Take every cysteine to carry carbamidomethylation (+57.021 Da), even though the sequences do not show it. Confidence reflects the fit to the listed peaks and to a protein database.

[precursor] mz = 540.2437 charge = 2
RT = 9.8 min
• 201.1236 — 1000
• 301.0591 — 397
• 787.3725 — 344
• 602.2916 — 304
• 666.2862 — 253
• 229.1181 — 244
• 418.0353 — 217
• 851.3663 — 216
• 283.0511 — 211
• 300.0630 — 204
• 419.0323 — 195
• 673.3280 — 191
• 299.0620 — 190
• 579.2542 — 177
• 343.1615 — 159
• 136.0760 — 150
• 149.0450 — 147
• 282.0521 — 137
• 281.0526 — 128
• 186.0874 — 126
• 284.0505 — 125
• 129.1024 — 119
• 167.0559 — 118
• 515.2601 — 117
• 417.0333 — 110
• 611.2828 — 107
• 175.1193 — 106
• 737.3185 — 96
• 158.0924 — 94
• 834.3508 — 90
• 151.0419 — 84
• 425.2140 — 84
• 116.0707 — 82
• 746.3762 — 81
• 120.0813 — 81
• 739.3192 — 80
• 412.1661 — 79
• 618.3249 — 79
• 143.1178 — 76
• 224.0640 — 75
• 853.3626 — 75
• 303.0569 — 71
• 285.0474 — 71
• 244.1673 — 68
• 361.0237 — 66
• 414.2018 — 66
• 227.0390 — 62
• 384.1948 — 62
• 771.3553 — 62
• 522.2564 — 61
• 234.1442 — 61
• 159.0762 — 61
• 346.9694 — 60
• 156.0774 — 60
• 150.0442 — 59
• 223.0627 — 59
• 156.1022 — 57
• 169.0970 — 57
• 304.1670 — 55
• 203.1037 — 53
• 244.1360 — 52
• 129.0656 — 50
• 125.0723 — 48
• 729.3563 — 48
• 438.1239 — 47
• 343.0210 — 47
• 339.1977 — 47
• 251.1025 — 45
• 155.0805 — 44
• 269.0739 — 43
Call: DINASGEM[Oxidation]AR (99%)
Elemental formula: C41H70N14O18S; Calculated monoisotopic mass: 1078.4713 Da; Mass error: +1.4 ppm; Backbone bonds with an ion: 5 of 9; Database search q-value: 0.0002; Order not shown by the fragments: D1-I2, G6-A9
Labelled peaks: 158.0924: y1-NH3 | 175.1193: y1 | 201.1236: a2 | 229.1181: b2 | 343.1615: b3 | 414.2018: b4 | 515.2601: y5-CH4SO | 579.2542: y5 | 602.2916: y6-CH4SO | 666.2862: y6 | 673.3280: y7-CH4SO | 737.3185: y7 | 787.3725: y8-CH4SO | 851.3663: y8

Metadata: Protease: trypsin. These are HCD spectra acquired on Orbitrap Exploris 240.